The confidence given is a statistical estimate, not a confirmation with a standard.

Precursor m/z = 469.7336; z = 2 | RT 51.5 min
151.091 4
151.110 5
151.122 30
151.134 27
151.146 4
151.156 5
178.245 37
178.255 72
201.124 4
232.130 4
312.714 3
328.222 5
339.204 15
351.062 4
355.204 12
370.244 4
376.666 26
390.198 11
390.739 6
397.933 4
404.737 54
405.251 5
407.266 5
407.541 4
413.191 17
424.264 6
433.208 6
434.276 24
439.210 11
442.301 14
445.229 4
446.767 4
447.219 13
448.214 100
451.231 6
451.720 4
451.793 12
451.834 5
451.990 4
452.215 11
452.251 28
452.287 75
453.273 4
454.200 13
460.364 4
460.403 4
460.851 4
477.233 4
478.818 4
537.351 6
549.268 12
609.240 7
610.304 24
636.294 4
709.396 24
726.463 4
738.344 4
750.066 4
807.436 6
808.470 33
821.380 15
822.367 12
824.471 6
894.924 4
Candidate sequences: {"SLFNSSANV": "fairly high, 90%"}
Mods: none
Mass error: +2.3 ppm
Backbone bonds with an ion: 6 of 8
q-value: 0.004
Source protein: Uncharacterized protein C14orf132 (C14orf132, Q9NPU4)
Taxon: Homo sapiens
Neutral mass: 937.453 Da
Order not shown by the fragments: S1-L2, F3-N4
Assigned peaks:
151.091 4 none
151.110 5 none
151.122 30 none
151.134 27 none
151.146 4 none
151.156 5 none
178.245 37 none
178.255 72 none
201.124 4 b2
232.130 4 y2
312.714 3 none
328.222 5 none
339.204 15 none
351.062 4 none
355.204 12 none
370.244 4 none
376.666 26 none
390.198 11 y4
390.739 6 none
397.933 4 none
404.737 54 none
405.251 5 none
407.266 5 none
407.541 4 none
413.191 17 none
424.264 6 none
433.208 6 none
434.276 24 none
439.210 11 none
442.301 14 none
445.229 4 none
446.767 4 none
447.219 13 none
448.214 100 none
451.231 6 none
451.720 4 none
451.793 12 none
451.834 5 none
451.990 4 none
452.215 11 none
452.251 28 none
452.287 75 none
453.273 4 none
454.200 13 none
460.364 4 none
460.403 4 none
460.851 4 none
477.233 4 y5
478.818 4 none
537.351 6 none
549.268 12 b5
609.240 7 none
610.304 24 none
636.294 4 b6
709.396 24 none
726.463 4 none
738.344 4 y7
750.066 4 none
807.436 6 none
808.470 33 none
821.380 15 b8
822.367 12 none
824.471 6 none
894.924 4 none

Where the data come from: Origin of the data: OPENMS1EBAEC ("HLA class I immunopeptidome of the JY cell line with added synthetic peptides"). The sample was sourced from Homo sapiens. No protease was used to prepare these peptides. Note that fragmentation was by CID.